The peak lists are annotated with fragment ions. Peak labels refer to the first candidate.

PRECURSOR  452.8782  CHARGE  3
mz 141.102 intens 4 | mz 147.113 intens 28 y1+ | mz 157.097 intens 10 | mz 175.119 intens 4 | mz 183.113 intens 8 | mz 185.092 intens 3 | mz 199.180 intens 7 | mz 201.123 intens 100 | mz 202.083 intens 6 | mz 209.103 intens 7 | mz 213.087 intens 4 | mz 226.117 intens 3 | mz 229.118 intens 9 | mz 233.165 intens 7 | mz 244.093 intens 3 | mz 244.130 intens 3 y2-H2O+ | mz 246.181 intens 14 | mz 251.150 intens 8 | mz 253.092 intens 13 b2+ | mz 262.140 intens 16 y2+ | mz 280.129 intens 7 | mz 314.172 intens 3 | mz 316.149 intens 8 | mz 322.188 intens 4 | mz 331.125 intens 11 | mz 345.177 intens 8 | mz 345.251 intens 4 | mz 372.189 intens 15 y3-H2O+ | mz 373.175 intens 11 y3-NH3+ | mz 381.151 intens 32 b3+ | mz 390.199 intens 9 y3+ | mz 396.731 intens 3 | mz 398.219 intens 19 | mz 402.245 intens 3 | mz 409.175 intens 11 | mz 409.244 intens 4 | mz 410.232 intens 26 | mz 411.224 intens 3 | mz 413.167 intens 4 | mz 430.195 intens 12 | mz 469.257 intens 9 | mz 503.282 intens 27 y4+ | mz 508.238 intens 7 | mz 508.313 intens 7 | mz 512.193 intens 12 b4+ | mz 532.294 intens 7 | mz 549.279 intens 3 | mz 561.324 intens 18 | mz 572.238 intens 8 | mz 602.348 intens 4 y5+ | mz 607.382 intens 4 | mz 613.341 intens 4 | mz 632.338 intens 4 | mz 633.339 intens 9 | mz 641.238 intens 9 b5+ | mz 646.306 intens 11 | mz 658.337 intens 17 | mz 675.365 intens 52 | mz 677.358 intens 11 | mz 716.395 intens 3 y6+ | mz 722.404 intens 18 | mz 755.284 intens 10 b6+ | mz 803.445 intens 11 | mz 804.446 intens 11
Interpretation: DHQMENVLQDK
Match probability: 0.99
Molecular formula: C55H89N17O21S | Monoisotopic mass: 1355.6140 Da | Backbone bonds with an ion: 9 of 10 | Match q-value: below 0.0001 | Protein's organism: Bdellovibrio bacteriovorus | Neutral mass: 1355.613 Da
Likely co-fragmented peptide: SPDVVYVK [z=2] - 185.092 = b2+; 246.181 = y2+; 409.244 = y3+; 508.313 = y4+; 607.382 = y5+; 722.404 = y6+

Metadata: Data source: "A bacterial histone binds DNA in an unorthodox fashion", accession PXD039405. Experimental condition: organism: Bdellovibrio bacteriovorus; material: cells; extract: whole cell extract; method: Q Exactive, HCD, 120 min gradient. Digestion protease: trypsin. The experiment used HCD for fragmentation.